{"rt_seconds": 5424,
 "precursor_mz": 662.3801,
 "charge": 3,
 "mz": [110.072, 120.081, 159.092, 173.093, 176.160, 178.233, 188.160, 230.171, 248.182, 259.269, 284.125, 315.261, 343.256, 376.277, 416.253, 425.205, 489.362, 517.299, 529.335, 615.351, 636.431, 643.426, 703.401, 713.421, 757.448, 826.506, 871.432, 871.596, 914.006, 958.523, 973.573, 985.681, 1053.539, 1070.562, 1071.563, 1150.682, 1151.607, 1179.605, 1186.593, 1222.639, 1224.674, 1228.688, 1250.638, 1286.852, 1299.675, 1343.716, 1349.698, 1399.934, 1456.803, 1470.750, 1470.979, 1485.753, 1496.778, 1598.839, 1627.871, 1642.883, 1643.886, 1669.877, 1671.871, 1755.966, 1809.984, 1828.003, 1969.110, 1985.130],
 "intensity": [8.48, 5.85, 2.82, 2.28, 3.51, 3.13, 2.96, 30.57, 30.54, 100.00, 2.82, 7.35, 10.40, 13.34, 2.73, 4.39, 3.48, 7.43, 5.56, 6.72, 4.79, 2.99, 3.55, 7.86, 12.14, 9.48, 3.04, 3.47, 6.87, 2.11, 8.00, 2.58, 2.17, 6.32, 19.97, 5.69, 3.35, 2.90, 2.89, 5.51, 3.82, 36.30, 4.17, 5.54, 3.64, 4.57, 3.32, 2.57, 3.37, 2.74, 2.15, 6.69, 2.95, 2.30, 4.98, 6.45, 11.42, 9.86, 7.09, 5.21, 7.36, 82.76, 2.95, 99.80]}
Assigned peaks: no assignments
What it could be: none found
Measured neutral mass: 1984.118 Da

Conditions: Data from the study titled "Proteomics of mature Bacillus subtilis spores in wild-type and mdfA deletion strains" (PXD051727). Taxonomy: Bacillus subtilis PY79. Sample details: strain: PY79; material: mature spores; extract: high pH reversed-phase peptide fraction; fraction: 8. For digestion, trypsin was used. Acquisition instrument: Orbitrap Fusion.